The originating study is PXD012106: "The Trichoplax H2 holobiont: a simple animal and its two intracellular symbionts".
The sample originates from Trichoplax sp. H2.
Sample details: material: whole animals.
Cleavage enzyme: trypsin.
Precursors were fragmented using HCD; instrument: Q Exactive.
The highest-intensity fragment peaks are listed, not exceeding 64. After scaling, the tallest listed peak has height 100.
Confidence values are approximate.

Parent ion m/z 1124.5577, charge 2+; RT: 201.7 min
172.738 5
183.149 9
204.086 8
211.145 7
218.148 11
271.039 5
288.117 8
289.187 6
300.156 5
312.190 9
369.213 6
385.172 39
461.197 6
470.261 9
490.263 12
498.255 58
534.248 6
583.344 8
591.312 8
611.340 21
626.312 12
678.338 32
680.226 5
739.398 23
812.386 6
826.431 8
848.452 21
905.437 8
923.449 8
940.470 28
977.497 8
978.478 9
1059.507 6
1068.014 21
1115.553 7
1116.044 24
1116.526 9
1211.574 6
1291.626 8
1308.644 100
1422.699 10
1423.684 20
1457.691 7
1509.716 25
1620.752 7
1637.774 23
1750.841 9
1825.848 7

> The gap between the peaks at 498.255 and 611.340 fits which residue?
Spacing 113.085 -> leucine or isoleucine (L/I), residue mass 113.084.

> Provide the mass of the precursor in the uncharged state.
2247.101 Da, calculated as (m/z − 1.00728) × 2.

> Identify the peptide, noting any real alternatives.
LPTGEIQSNPSFEGLSTSNAAK [very strong]

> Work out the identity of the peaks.
- a2, 183.149
- b2, 211.145
- y2, 218.148
- internal-TGE, 288.117
- y3, 289.187
- internal-GEI, 300.156
- b3, 312.190
- b4, 369.213
- internal-PTGE, 385.172
- a5, 470.261
- y5, 490.263
- b5, 498.255
- a6, 583.344
- y6, 591.312
- b6, 611.340
- internal-PTGEIQ, 626.312
- y7, 678.338
- b7, 739.398
- b8, 826.431
- y9, 848.452
- b9-17, 923.449
- b9, 940.470
- y10, 977.497
- y21-17^2, 1059.507
- y21^2, 1068.014
- p-18^2, 1115.553
- p-17^2, 1116.044
- y12, 1211.574
- y13-17, 1291.626
- y13, 1308.644
- y14, 1422.699
- b14, 1457.691
- y15, 1509.716
- y16-17, 1620.752
- y16, 1637.774
- y17, 1750.841

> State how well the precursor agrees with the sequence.
Calculated m/z 1124.5582 implies an error of -0.5 ppm.

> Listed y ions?
y2, y3, y5, y6, y7, y9, y10, y12, y13, y14, y15, y16, y17 and y21.

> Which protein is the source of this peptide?
Radial spoke head protein 9 homolog (TRIADDRAFT_26904, B3S0N2, Trichoplax adhaerens), residues 163 to 184.